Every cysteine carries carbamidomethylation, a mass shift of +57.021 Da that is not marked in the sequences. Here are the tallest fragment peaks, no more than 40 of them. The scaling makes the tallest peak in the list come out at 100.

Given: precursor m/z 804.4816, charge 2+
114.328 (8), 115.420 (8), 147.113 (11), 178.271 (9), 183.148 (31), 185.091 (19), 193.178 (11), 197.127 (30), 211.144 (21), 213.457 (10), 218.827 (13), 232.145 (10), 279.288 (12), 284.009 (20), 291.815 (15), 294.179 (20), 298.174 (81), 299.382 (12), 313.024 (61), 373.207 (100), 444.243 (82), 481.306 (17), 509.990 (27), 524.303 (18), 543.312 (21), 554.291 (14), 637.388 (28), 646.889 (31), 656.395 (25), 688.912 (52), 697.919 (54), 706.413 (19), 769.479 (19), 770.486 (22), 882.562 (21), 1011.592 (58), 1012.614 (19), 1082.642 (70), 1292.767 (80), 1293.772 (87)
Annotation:
* 373.207 = y3
* 1293.772 = y12 13C
* 444.243 = y4
* 298.174 = b3-H2O
* 1292.767 = y12
* 1082.642 = y10
* 646.889 = y12^2
* 183.148 = int PI-CO
* 197.127 = b2-H2O
* 637.388 = int PIAELL
* 656.395 = y6
* 882.562 = y8
* 211.144 = int PI
* 543.312 = y5
* 769.479 = y7
* 524.303 = int PIAEL
* 147.113 = y1
Possible identities:
#1 LTTPIAELLIVAPEK (firm)
Formula: C75H130N16O22 | Calculated monoisotopic mass: 1606.9546 Da | Precursor mass error: -3.7 ppm | Matched intensity: 60% | Species: Homo sapiens | Precursor neutral mass: 1606.949 Da

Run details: Sample species: Homo sapiens. Tandem mass spectra were obtained by HCD.